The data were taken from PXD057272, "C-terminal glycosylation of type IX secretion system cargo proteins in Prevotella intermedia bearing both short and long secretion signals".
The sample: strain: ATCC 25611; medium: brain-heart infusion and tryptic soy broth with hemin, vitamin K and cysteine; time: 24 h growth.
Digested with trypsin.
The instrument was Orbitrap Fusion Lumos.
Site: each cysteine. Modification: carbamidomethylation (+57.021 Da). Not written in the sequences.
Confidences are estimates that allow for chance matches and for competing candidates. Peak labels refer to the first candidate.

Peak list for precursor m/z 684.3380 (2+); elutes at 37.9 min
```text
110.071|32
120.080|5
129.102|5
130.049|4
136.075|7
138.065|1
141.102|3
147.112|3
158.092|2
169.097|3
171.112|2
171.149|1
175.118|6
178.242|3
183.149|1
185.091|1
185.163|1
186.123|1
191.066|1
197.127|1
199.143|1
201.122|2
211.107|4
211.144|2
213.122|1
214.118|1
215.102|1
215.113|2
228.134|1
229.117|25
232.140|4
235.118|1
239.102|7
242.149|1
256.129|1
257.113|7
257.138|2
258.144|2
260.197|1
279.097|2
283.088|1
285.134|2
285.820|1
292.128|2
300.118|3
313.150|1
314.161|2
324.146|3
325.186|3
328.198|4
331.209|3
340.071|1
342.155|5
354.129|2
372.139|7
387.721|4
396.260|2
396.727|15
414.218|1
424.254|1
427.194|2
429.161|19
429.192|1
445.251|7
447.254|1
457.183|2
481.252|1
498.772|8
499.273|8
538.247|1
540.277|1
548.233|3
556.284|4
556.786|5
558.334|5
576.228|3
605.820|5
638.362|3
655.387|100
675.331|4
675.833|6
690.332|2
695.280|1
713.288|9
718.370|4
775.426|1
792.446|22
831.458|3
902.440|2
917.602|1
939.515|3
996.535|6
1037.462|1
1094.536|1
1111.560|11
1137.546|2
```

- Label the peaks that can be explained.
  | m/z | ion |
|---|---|
| 175.118 | y1+ |
| 232.140 | y2+ |
| 331.209 | y3+ |
| 445.251 | y4+ |
| 558.334 | y5+ |
| 655.387 | y6+ |
| 328.198 | y6++ |
| 792.446 | y7+ |
| 396.727 | y7++ |
| 939.515 | y8+ |
| 996.535 | y9+ |
| 498.772 | y9++ |
| 1111.560 | y10+ |
| 556.284 | y10++ |
| 605.820 | y11++ |
| 257.113 | b2+ |
| 372.139 | b3+ |
| 429.161 | b4+ |
| 576.228 | b5+ |
| 713.288 | b6+ |
| 1037.462 | b9+ |
| 158.092 | y1-NH3+ |
| 215.113 | y2-NH3+ |
| 638.362 | y6-NH3+ |
| 775.426 | y7-NH3+ |
| 1094.536 | y10-NH3+ |
| 239.102 | b2-H2O+ |
| 354.129 | b3-H2O+ |
| 695.280 | b6-H2O+ |
| 130.049 | a1+ |
| 229.117 | a2+ |
| 548.233 | a5+ |
| 675.331 | precursor-H2O++ |
| 183.149 | internal-PI-CO |
| 186.123 | internal-NV-CO |
| 211.144 | internal-PI |
| 214.118 | internal-NV |
| 215.102 | internal-VD |
| 228.134 | internal-IN |
| 235.118 | internal-HP |
| 257.138 | internal-FH-CO |
| 285.134 | internal-FH |
| 325.186 | internal-PIN |
| 342.155 | internal-GFH |
| 424.254 | internal-PINV |
| 457.183 | internal-DGFH |
| 110.071 | immonium H |
| 120.080 | immonium F |
| 499.273 | y9++ M+1 |
| 556.786 | y10++ M+1 |
| 675.833 | precursor-H2O++ M+1 |

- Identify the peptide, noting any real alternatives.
  - (ac)-DVDGFHPINVGR (high)